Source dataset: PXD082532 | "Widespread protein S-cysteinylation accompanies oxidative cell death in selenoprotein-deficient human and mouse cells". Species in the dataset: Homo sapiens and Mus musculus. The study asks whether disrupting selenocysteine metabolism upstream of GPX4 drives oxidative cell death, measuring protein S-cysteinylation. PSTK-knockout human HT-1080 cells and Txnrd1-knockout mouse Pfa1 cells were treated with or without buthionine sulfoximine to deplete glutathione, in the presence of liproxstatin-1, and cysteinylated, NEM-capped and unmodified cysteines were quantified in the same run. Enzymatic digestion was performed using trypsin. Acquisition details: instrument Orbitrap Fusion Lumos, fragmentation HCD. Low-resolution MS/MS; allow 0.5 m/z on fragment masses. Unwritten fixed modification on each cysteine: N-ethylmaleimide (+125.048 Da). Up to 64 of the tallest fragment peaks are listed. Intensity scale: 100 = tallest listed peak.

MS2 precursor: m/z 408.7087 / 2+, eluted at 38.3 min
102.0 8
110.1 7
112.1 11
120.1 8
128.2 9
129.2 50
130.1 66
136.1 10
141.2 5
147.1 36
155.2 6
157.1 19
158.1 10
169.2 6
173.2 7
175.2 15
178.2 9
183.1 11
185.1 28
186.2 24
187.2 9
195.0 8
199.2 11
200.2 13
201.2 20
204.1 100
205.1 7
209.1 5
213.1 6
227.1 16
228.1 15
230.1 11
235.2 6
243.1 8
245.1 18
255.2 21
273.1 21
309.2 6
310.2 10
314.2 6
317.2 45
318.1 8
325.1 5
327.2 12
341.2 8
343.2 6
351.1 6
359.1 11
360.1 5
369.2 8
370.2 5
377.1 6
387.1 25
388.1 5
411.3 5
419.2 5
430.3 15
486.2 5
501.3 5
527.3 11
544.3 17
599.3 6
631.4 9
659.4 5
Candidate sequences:
1. DEAASPVK [highly likely, 85%]
2. ELSGPEGK [less likely, 10%]
Another sequence also explains some of the peaks.
Modified residues: none; Elemental formula: C34H57N9O14; Calculated mass: 815.4025 Da; Mass error: +0.4 ppm; Explained intensity: 28%; Cleavages seen: 5 of 7; Residues the ladder does not order: D1-E2, P6-V7
Peak assignments (first sequence):
102.0 8 ?
110.1 7 ?
112.1 11 ?
120.1 8 ?
128.2 9 ?
129.2 50 y1-H2O
130.1 66 y1-NH3
136.1 10 ?
141.2 5 ?
147.1 36 y1
155.2 6 ?
157.1 19 ?
158.1 10 ?
169.2 6 ?
173.2 7 ?
175.2 15 ?
178.2 9 ?
183.1 11 ?
185.1 28 ?
186.2 24 ?
187.2 9 ?
195.0 8 ?
199.2 11 ?
200.2 13 ?
201.2 20 ?
204.1 100 ?
205.1 7 ?
209.1 5 ?
213.1 6 ?
227.1 16 b2-H2O
228.1 15 ?
230.1 11 ?
235.2 6 ?
243.1 8 ?
245.1 18 b2
255.2 21 ?
273.1 21 ?
309.2 6 ?
310.2 10 ?
314.2 6 ?
317.2 45 ?
318.1 8 ?
325.1 5 ?
327.2 12 ?
341.2 8 ?
343.2 6 y3
351.1 6 ?
359.1 11 ?
360.1 5 ?
369.2 8 b4-H2O
370.2 5 ?
377.1 6 ?
387.1 25 b4
388.1 5 b4 M+1
411.3 5 ?
419.2 5 ?
430.3 15 y4
486.2 5 ?
501.3 5 y5
527.3 11 ?
544.3 17 ?
599.3 6 ?
631.4 9 ?
659.4 5 ?